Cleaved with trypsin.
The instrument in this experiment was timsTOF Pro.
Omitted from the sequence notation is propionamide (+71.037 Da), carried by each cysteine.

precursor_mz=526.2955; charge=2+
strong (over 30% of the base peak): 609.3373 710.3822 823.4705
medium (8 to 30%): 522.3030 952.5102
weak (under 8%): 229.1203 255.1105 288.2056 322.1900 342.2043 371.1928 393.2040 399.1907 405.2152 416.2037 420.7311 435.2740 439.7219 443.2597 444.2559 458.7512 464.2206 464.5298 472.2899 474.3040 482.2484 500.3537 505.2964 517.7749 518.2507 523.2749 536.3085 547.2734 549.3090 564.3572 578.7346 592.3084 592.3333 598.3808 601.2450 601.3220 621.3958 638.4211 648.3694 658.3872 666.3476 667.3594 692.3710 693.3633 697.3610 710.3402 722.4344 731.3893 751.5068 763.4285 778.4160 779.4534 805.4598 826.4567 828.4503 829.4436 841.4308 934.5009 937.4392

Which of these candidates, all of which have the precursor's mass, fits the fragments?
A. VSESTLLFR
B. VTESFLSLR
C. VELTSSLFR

Pick C, VELTSSLFR. A count of matched b and y ions gives 3 for A, 2 for B and 9 for C.

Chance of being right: 0.99
Assignments:
- 229.1203: b2
- 322.1900: y2
- 342.2043: b3
- 435.2740: y3
- 517.7749: parent-NH3++
- 522.3030: y4
- 592.3084: y5-NH3
- 609.3373: y5
- 692.3710: y6-H2O
- 693.3633: y6-NH3
- 710.3822: y6
- 805.4598: y7-H2O
- 823.4705: y7
- 934.5009: y8-H2O
- 952.5102: y8